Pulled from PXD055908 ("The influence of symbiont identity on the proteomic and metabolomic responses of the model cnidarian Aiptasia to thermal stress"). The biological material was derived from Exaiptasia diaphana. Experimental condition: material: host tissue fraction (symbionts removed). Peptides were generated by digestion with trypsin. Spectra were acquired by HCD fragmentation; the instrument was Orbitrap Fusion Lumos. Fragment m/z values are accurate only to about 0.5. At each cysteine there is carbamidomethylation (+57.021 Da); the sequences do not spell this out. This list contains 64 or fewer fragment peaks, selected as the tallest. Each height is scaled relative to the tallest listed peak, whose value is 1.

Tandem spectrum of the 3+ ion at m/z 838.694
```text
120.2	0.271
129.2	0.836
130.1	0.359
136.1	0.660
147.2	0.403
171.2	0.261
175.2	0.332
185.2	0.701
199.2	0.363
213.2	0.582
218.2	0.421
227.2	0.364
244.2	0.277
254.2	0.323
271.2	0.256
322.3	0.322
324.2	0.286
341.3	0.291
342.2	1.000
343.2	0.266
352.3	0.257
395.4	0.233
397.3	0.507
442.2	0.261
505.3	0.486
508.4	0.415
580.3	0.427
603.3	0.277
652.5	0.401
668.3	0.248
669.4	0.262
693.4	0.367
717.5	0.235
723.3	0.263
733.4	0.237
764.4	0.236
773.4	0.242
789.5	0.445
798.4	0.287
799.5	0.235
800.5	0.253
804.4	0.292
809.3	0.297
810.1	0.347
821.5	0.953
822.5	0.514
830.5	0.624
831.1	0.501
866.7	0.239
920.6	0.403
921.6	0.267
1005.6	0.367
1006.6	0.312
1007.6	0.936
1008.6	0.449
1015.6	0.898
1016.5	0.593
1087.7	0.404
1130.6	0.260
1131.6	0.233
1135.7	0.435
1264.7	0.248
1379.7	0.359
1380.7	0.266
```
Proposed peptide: DPEYYDNPDKFDPEHFSAEAK
Certainty: almost certain
Calculated mass: 2513.0659 Da; Matched intensity: 40%; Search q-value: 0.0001; Residues the ladder does not order: D1-P2, P8-F11, P13-E14, F16-E19
Annotated peaks: 120.2 (Imm-F) | 129.2 (y1-H2O) | 136.1 (Imm-Y) | 147.2 (y1) | 185.2 (a2) | 213.2 (b2) | 218.2 (y2) | 324.2 (b3-H2O) | 342.2 (b3) | 395.4 (y7++) | 505.3 (b4 or y5) | 652.5 (y6) | 668.3 (b5) | 789.5 (y7) | 800.5 (y14-H2O++ or y20+++) | 809.3 (y14++) | 866.7 (y15++) | 1005.6 (y17++ or b16++) | 1015.6 (y9) | 1016.5 (y9 iso1) | 1130.6 (y10) | 1131.6 (y10 iso1)